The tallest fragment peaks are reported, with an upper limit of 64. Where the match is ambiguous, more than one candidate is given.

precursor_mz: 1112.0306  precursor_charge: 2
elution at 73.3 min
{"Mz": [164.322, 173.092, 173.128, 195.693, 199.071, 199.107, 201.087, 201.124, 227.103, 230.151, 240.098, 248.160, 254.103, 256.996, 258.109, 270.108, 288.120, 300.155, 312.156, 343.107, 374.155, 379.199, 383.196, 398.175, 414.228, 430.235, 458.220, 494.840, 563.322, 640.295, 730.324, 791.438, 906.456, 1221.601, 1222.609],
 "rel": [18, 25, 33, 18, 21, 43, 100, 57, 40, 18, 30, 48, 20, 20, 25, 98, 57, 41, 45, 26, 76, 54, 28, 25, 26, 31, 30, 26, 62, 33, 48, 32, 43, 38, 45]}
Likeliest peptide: AESLEQAC[+57.0215]IDTVDIDAIMTK
ID confidence: 90%
Monoisotopic mass: 2222.0447 Da
Precursor error: +0.9 ppm
Intensity explained: 65%
Protein's organism: Madurella mycetomatis
Annotation: 201.087 = b2, 270.108 = b3-H2O, 563.322 = y5, 201.124 = int(SL), 288.120 = b3, 379.199 = y3, 248.160 = y2, 1222.609 = y11 isotope, 906.456 = y8, 300.155 = int(IDA), 1221.601 = y11, 173.128 = int(SL-CO), 640.295 = b6-H2O, 791.438 = y7, 240.098 = int(EQ-H2O), 458.220 = int(SLEQ), 383.196 = b4-H2O, 258.109 = int(EQ), 173.092 = a2, 230.151 = y2-H2O

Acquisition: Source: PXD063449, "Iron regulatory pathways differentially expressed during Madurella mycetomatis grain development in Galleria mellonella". Organism(s): Madurella mycetomatis. The proteins were cleaved with trypsin. Fragmentation was carried out by HCD, with Q Exactive as the instrument.